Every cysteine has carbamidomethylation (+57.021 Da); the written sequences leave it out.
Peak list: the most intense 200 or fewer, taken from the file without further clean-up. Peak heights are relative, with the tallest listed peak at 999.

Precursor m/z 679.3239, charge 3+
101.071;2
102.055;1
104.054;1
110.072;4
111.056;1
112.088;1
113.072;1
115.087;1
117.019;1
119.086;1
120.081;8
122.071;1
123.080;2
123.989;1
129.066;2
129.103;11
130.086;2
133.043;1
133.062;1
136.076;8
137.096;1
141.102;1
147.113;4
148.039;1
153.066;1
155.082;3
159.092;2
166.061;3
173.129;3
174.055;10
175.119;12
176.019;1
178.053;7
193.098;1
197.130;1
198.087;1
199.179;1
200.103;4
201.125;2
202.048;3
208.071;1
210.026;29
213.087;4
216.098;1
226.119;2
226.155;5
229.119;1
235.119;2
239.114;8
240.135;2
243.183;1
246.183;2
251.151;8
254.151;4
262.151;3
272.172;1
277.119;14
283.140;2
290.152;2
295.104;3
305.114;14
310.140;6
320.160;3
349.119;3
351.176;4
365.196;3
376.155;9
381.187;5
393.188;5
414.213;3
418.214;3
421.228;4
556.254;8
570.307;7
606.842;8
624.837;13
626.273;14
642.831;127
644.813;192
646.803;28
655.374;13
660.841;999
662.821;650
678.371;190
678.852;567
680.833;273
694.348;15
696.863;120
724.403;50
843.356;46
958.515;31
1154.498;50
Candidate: LHYGVSQPPDVSAEYW[+31.9898]R
How sure: 0.35
Assigned peaks: 175.119: y1; 393.188: y2; 556.254: y3; 843.356: y6; 1154.498: y9; 626.273: y10(2+); 251.151: b2; 414.213: b3; 570.307: b5; 376.155: y2-17; 320.160: b6-18(2+); 101.071: imm(Q); 102.055: imm(E); 110.072: imm(H); 112.088: imm(R-17); 136.076: imm(Y); 159.092: imm(W)

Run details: The sample material stems from Chlamydomonas reinhardtii. Recorded for this sample: material: isolated lipid droplets; treatment: nitrogen starvation; genotype: abhd1-1 knockout. Digestion: trypsin. Instrument for these spectra: Q Exactive HF.